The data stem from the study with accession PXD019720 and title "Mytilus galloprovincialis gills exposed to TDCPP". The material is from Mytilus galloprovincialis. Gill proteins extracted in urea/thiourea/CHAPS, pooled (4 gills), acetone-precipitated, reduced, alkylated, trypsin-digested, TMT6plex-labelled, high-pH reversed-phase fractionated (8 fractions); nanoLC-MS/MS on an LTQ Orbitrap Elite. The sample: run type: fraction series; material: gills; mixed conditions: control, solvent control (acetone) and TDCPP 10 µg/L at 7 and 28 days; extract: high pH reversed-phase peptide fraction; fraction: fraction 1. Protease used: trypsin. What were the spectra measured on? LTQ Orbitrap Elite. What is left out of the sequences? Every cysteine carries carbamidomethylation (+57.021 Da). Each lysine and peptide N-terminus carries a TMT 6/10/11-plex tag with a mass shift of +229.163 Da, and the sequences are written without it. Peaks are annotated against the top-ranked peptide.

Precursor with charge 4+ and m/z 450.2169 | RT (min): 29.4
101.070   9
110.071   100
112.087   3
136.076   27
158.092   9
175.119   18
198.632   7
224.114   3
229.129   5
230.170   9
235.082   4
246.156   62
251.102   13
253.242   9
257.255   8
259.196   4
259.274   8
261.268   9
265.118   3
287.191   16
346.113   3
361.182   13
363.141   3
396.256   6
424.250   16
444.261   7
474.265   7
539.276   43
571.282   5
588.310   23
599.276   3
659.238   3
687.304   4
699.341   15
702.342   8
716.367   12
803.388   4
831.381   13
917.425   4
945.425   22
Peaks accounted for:
175.119 → y1 +R
246.156 → y2 +A
361.182 → y3 +D
474.265 → y4 +L
588.310 → y5 +N
716.367 → y6 +Q
287.191 → b1 +G
424.250 → b2 +H
539.276 → b3 +D
702.342 → b4 +Y
831.381 → b5 +E
945.425 → b6 +N
158.092 → y1-NH3
229.129 → y2-NH3
571.282 → y5-NH3
699.341 → y6-NH3
259.196 → a1
396.256 → a2
803.388 → a5
917.425 → a6
101.070 → Imm-Q
110.071 → Imm-H
112.087 → Imm-R-NH3
136.076 → Imm-Y
230.170 → whole tag
Proposed peptide: GHDYENHQNLDAR (0.99)
Mods: only the fixed ones | Formula: C72[13C]4H113N24[15N]O26 | Precursor error: -0.5 ppm | Explained intensity: 84% | Bond coverage: 12 of 12 | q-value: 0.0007 | Residues the ladder does not order: none